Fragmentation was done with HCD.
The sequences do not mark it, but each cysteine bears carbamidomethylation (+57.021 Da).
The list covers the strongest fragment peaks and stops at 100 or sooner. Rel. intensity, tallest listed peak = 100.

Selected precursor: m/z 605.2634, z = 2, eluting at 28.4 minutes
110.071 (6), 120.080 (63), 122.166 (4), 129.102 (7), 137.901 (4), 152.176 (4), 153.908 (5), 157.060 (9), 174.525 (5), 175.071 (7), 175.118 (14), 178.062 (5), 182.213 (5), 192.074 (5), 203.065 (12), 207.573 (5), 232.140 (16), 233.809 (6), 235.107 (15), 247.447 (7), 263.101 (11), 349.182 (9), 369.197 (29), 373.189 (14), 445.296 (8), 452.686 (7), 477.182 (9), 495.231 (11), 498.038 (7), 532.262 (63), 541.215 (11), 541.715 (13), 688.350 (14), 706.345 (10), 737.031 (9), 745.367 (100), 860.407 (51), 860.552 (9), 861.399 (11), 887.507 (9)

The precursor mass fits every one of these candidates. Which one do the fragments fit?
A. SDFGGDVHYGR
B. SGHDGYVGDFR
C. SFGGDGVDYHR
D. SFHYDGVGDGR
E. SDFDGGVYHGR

Answer: E
b and y ions matched to peaks: 5 for A, 1 for B, 3 for C, 3 for D and 8 for E.

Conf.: almost certain
Fragment matches: 110.071 immonium H, 120.080 immonium F, 175.071 a2, 175.118 y1, 203.065 b2, 232.140 y2, 235.107 internal-DF-CO, 263.101 internal-DF, 369.197 y3, 373.189 y7++, 495.231 y9-H2O++, 532.262 y4, 688.350 y6, 745.367 y7